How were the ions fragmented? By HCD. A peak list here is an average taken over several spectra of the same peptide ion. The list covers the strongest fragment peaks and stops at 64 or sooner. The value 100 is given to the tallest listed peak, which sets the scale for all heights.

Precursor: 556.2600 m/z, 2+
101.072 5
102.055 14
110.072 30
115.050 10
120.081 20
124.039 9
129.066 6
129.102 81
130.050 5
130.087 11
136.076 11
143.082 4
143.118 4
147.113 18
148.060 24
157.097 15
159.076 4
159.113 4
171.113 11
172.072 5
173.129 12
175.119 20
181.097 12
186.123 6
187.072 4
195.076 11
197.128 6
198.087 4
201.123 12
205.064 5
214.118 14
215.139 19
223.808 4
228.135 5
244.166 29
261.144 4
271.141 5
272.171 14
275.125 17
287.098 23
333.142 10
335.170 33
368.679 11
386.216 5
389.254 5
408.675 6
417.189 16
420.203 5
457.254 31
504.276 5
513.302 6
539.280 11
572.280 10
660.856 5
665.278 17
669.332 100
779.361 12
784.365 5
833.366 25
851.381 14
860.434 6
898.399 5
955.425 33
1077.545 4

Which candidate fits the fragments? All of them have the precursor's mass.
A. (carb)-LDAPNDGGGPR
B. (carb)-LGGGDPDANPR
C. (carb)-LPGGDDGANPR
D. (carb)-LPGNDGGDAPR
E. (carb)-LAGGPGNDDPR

B, that is, (carb)-LGGGDPDANPR. Tally of matched b and y ions: 5 for A, 13 for B, 6 for C, 5 for D and 5 for E.

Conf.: 0.99
Ion assignments:
- 115.050: internal GG
- 129.102: a1
- 157.097: b1
- 159.076: internal DA-CO
- 172.072: internal GGG
- 175.119: y1
- 186.123: a2
- 187.072: internal DA
- 214.118: b2
- 271.141: b3
- 272.171: y2
- 287.098: internal GGGD
- 335.170: y6 2+
- 386.216: y3
- 457.254: y4
- 572.280: y5
- 669.332: y6
- 784.365: y7
- 898.399: y9
- 955.425: y10